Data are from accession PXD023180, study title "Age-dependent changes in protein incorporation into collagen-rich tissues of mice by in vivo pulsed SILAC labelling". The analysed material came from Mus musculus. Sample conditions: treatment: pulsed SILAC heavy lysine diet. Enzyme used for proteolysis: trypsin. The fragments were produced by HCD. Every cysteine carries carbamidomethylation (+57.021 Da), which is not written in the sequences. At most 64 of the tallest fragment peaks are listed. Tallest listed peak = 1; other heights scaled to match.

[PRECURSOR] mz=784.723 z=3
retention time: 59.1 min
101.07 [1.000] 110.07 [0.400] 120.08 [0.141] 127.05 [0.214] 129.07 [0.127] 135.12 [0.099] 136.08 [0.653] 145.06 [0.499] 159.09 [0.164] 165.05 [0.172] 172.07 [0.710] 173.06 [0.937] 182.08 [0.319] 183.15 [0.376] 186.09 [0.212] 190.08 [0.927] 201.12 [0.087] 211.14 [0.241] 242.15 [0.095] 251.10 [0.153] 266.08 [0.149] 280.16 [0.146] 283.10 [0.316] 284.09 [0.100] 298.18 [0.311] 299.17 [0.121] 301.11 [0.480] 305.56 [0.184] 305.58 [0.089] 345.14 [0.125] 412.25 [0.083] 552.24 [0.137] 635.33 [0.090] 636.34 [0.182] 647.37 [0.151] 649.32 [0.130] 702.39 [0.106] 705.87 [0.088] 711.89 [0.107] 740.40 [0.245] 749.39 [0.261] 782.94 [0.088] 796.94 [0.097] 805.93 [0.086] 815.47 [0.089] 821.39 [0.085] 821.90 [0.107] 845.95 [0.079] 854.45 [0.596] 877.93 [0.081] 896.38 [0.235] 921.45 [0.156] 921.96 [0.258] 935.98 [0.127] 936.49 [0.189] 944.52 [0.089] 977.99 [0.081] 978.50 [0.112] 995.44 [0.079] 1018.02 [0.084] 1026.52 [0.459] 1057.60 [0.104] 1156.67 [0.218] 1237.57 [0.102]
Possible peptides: {"DGQPLSLGPHIEIVHEGLDYY": "99%"}
Modifications: none
Theoretical neutral mass: 2351.1434 Da
Intensity explained: 48%
Bond coverage: 11 of 20
Taxon: Mus musculus
Peptide ends: one end was not made by the enzyme
Labelled peaks:
182.08 y1
345.14 y2
896.38 y7
995.44 y8
1237.57 y10
821.39 y14++
877.93 y15++
921.45 y16++
977.99 y17++
1026.52 y18++
173.06 b2
301.11 b3
283.10 b3-H2O
284.09 b3-NH3
145.06 a2
280.16 internal PLS-H2O
298.18 internal PLS
101.07 imm(Q)
110.07 imm(H)
136.08 imm(Y)
821.90 y14++ iso1
921.96 y16++ iso1
978.50 y17++ iso1